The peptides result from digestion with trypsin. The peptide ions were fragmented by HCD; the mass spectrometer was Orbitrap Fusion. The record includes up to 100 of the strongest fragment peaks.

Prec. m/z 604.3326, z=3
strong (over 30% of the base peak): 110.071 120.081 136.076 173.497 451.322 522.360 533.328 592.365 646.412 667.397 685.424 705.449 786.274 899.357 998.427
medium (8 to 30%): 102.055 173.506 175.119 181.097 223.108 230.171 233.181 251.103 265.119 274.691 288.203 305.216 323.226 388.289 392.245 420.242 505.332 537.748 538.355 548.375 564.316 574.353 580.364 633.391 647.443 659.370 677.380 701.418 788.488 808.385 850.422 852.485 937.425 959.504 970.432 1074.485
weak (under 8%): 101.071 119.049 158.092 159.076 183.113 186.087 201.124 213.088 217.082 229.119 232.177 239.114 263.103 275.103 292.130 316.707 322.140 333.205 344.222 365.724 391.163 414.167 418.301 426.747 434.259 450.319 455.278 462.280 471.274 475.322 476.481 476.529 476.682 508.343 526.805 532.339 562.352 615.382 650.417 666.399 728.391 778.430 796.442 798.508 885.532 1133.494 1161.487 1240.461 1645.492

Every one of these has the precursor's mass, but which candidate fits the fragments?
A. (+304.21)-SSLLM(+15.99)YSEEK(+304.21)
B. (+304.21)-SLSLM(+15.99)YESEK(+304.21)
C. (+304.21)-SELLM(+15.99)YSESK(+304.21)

The answer is B.

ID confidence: 99%
What each peak is: 451.322 (y1 +K(+304.21)); 580.364 (y2 +E); 667.397 (y3 +S); 796.442 (y4 +E); 959.504 (y5 +Y); 392.245 (b1 +(+304.21)-S); 505.332 (b2 +L); 592.365 (b3 +S); 705.449 (b4 +L); 852.485 (b5 +M(+15.99)); 562.352 (y2-H2O); 778.430 (y4-H2O); 574.353 (b3-H2O); 788.488 (b5-CH4SO); 102.055 (imm(E)); 136.076 (imm(Y)); 305.216 (tag ion)